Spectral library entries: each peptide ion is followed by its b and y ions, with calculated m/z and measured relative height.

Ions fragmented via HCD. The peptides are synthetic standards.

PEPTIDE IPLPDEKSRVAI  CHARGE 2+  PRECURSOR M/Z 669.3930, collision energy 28
132.102	8 = y1
211.144	433 = b2
324.228	189 = b3
401.743	24 = y7^2+
459.256	12 = y8^2+
507.783	780 = y9^2+
518.793	27 = b9^2+
536.308	29 = b5
545.341	34 = y5
564.325	203 = y10^2+
568.327	40 = b10^2+
603.846	113 = b11^2+
612.851	796 = y11^2+
673.436	61 = y6
802.478	105 = y7
917.505	63 = y8
1014.558	999 = y9
1127.642	221 = y10
1224.695	65 = y11

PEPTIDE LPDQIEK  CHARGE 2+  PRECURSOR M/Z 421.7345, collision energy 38
147.113	969 = y1
211.144	171 = b2
276.155	388 = y2
365.193	787 = y6^2+
389.239	386 = y3
454.230	442 = b4
517.298	295 = y4
632.325	999 = y5
729.378	755 = y6

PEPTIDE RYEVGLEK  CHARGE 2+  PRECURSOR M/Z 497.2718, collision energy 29
147.113	659 = y1
274.645	6 = b4^2+
276.155	257 = y2
303.156	32 = b5^2+
320.172	24 = b2
359.698	18 = b6^2+
389.239	43 = y3
446.261	79 = y4
449.214	184 = b3
545.329	87 = y5
548.283	112 = b4
605.304	624 = b5
674.372	38 = y6
718.388	932 = b6
837.435	47 = y7
847.431	999 = b7

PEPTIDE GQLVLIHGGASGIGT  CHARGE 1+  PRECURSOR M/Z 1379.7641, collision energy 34
186.087	345 = b2
299.171	999 = b3
398.240	551 = b4
434.225	29 = y5
511.324	612 = b5
619.305	106 = y8
624.408	196 = b6
756.363	946 = y9
761.467	362 = b7
818.488	164 = b8
869.448	144 = y10
875.510	130 = b9
946.547	171 = b10
982.532	114 = y11
1033.579	57 = b11
1081.600	55 = y12
1090.600	137 = b12
1194.684	38 = y13
1203.684	125 = b13
1260.706	37 = b14

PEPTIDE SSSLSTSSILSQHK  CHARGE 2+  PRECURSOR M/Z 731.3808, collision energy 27
147.113	88 = y1
175.071	116 = b2
262.103	130 = b3
284.172	148 = y2
375.187	173 = b4
412.230	93 = y3
499.262	349 = y4
544.291	145 = y10^2+
600.833	256 = y11^2+
612.346	253 = y5
644.349	424 = y12^2+
687.865	142 = y13^2+
725.430	136 = y6
812.462	304 = y7
899.495	600 = y8
1000.542	521 = y9
1087.574	999 = y10

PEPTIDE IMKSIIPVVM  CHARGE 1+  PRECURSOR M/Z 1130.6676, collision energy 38
245.132	310 = b2
249.127	270 = y2
373.227	383 = b3
445.248	131 = y4
460.259	999 = b4
573.343	412 = b5
686.427	171 = b6

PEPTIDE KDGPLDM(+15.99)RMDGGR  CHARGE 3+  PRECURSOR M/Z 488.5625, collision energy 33
175.119	273 = y1
244.129	137 = b2
289.162	549 = y3
301.151	49 = b3
346.169	47 = y6^2+
404.189	83 = y4
419.687	999 = y7^2+
477.200	73 = y8^2+
511.287	30 = b5
533.742	46 = y9^2+
535.229	87 = y5
582.268	144 = y10^2+
588.263	24 = b10^2+
610.779	824 = y11^2+
626.314	280 = b6
668.293	656 = y12^2+

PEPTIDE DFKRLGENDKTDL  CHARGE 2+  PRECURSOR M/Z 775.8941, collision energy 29
263.103	130 = b2
476.271	157 = y4
538.262	156 = b9^2+
547.299	111 = b4
602.309	506 = b10^2+
652.833	604 = b11^2+
710.347	999 = b12^2+
718.381	363 = y12^2+
846.447	84 = b7
1075.517	197 = b9
1203.612	120 = b10

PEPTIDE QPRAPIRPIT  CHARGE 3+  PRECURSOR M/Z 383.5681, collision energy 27
120.066	999 = y1
275.658	52 = b5^2+
330.202	99 = y3
348.724	84 = y6^2+
410.251	53 = b7^2+
458.777	148 = b8^2+
462.293	49 = y8^2+
486.303	479 = y4
510.819	739 = y9^2+
515.319	137 = b9^2+
599.388	247 = y5
696.440	282 = y6

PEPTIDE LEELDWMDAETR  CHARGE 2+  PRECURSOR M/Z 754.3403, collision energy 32
175.119	666 = y1
243.134	999 = b2
276.167	365 = y2
372.177	443 = b3
405.209	72 = y3
476.246	459 = y4
591.273	462 = y5
600.288	74 = b5
722.314	603 = y6
908.393	759 = y7
917.407	51 = b7
1023.420	711 = y8
1136.504	354 = y9
1265.547	395 = y10